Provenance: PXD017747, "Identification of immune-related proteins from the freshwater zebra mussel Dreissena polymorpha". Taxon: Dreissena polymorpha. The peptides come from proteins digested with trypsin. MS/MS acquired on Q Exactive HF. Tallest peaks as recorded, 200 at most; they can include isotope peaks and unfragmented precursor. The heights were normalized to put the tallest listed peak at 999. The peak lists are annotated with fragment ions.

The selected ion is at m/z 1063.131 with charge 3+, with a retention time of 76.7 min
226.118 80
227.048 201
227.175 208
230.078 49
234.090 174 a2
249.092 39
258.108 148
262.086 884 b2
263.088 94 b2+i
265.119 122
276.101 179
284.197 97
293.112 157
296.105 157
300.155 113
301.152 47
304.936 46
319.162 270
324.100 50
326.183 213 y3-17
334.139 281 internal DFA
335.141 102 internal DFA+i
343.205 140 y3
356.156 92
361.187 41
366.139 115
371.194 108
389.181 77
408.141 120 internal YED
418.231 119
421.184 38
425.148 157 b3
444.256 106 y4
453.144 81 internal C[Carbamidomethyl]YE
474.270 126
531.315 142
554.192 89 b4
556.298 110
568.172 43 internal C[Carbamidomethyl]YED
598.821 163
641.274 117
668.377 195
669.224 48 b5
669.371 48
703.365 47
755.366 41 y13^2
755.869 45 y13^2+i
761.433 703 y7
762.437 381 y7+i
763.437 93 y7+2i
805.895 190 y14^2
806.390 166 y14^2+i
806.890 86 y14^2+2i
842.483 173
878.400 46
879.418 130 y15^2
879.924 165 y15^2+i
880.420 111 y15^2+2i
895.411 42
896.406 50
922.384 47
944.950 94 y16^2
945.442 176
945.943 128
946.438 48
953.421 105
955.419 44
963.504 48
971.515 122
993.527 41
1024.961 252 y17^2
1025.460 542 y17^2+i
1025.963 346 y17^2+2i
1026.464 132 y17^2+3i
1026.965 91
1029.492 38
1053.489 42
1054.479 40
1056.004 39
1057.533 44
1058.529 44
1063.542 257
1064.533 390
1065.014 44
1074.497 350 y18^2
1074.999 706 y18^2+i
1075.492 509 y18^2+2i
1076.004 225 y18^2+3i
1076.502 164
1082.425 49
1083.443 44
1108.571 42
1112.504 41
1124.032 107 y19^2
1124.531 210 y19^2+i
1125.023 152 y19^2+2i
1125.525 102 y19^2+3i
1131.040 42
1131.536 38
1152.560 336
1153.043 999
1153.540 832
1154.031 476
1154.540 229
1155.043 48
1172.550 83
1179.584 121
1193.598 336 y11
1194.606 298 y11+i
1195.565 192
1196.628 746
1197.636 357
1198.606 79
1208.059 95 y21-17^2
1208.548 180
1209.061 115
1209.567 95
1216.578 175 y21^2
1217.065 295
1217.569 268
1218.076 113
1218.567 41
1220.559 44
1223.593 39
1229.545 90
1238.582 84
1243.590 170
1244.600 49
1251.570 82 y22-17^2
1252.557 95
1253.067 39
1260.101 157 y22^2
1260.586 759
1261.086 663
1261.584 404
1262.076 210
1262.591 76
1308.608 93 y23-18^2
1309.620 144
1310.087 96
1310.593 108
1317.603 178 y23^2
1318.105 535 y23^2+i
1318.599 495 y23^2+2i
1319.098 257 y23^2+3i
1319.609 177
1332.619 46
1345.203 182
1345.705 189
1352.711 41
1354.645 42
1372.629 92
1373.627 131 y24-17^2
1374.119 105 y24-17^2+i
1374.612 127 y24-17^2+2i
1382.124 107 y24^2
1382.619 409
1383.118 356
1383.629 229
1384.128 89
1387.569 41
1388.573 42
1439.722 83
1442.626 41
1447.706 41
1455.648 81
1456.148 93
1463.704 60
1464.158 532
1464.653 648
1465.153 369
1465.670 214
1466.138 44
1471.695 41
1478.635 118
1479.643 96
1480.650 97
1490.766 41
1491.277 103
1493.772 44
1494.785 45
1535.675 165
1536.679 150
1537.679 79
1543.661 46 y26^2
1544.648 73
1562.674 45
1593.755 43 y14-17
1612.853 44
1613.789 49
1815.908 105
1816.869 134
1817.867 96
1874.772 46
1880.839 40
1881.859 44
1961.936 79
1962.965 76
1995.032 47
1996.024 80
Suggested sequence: TC[Carbamidomethyl]YEDSQGVVC[Carbamidomethyl]MFTC[Carbamidomethyl]RPGYDFAVTPAR (confidence 99%)
Mods: carbamidomethylation on C2, carbamidomethylation on C11 and carbamidomethylation on C15
Explained intensity: 36%
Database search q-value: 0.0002
Order not fixed by the main ion series: Q7-G8, C15-R16, P17-D20, F21-V23, P25-R27